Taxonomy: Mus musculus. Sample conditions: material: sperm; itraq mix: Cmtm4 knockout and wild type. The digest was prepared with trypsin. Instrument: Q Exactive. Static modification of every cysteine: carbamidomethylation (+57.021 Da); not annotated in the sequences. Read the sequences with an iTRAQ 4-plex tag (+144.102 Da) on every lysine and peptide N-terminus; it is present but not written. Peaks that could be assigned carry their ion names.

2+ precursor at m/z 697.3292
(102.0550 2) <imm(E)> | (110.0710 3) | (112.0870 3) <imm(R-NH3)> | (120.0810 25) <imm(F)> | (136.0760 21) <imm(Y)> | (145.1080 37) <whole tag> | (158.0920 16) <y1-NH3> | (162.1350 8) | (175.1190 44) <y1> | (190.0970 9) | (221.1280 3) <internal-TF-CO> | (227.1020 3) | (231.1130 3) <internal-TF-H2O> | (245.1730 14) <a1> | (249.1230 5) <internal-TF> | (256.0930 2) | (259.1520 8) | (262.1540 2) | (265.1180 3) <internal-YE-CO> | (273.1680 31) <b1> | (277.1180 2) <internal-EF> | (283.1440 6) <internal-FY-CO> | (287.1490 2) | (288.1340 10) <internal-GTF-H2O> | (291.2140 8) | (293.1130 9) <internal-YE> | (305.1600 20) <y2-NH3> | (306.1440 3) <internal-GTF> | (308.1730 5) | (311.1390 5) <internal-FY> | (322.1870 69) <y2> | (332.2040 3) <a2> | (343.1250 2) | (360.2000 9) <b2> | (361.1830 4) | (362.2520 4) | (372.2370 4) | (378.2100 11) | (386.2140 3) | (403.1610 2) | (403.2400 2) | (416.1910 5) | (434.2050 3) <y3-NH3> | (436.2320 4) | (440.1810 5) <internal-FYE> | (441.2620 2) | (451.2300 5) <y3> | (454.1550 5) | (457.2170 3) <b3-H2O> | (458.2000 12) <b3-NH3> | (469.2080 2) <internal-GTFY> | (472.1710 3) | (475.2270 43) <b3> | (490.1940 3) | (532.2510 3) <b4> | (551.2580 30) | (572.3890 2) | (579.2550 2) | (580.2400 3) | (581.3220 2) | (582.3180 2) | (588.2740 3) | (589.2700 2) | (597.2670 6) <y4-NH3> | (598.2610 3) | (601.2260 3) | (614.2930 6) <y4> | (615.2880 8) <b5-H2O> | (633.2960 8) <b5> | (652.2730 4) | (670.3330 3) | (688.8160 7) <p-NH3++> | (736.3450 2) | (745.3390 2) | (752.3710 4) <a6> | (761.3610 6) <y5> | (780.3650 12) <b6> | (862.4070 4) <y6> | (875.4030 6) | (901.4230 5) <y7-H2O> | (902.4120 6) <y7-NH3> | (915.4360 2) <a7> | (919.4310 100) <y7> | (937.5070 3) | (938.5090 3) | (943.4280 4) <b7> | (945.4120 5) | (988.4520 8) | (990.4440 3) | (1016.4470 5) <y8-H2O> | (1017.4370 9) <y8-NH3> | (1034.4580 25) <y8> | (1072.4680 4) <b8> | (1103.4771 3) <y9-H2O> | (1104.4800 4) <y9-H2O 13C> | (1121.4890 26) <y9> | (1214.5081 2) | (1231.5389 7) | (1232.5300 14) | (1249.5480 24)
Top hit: QSN[Deamidated]GTFYEFR (almost certain)
Modifications: deamidation on N3
Formula: C60[13C]3H88N15[15N]O20
Theoretical neutral mass: 1392.6432 Da
Error: +0.5 ppm
Explained intensity: 74%
Cleavages seen: 9 of 9
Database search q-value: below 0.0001
Protein's organism: Mus musculus
Neutral mass: 1392.644 Da